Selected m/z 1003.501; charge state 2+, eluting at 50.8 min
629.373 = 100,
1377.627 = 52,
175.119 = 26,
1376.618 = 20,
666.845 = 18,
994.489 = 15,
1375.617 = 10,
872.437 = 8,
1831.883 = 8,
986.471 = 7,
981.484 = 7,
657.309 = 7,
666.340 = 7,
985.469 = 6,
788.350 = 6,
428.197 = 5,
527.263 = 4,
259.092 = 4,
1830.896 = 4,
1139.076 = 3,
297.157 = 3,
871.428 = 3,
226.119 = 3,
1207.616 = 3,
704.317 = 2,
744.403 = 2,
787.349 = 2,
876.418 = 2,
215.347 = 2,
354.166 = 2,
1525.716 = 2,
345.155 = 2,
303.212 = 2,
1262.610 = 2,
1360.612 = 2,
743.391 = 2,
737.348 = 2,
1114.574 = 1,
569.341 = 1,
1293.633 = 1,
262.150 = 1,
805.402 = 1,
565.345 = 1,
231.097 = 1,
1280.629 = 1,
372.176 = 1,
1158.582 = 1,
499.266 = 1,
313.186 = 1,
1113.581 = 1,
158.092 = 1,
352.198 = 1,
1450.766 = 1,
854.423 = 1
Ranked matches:
1) WGTLTDCVVMRDPQTKR | 0.90
Mods: none | Cleavages seen: 6 of 16 | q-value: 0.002 | Observed mass: 2004.987 Da
Peak labels:
175.119  y1
303.212  y2
629.373  y5
744.403  y6
666.845  y11++
345.155  b3
1262.610  b11
1377.627  b12
1831.883  b16
158.092  y1-NH3
1113.581  y9-NH3
1360.612  b12-NH3
994.489  parent-H2O++
226.119  internal PQ
1114.574  y9-NH3 isotope

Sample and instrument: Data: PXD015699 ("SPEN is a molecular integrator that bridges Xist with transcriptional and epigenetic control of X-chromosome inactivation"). The sample was taken from Mus musculus. Conditions of this sample: material: nuclear extract; extract: GFP-trap immunoprecipitate. The proteins had been digested by trypsin. Fragment spectra were generated by HCD and measured on Q Exactive HF-X.